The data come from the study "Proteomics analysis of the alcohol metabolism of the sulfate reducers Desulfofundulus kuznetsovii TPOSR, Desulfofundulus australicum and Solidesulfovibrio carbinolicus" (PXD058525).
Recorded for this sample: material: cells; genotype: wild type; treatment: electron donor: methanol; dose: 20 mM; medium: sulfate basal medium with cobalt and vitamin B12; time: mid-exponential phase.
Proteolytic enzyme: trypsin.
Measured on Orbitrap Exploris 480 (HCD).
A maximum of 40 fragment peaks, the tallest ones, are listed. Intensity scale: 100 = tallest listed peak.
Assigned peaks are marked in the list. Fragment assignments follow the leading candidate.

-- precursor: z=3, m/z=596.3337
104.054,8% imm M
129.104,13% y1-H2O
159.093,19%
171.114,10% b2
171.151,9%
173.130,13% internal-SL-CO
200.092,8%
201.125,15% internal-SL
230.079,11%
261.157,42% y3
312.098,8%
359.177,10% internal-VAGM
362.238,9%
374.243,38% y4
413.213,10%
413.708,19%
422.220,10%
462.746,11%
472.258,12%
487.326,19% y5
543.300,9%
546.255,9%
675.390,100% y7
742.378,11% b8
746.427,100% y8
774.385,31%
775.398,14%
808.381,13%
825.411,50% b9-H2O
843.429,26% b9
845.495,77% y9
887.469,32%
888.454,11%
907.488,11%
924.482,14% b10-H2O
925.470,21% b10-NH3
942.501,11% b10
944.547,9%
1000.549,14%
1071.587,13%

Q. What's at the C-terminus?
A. Lysine, i.e. K.

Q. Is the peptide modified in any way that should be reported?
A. None.

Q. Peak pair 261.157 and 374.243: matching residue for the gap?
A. Between the peaks lies a gap of 113.086, matching leucine or isoleucine (L/I), for which the residue mass is 113.084.

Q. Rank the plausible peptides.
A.
1. LGGNSLAETVVAGMIIGGK	firm, 99%
Apparently also in the isolation window: NDWTSLALIDLDHFK/3 at m/z 596.64, with b2 230.079, y6 774.385, y7 887.469, y8 1000.549, y9 1071.587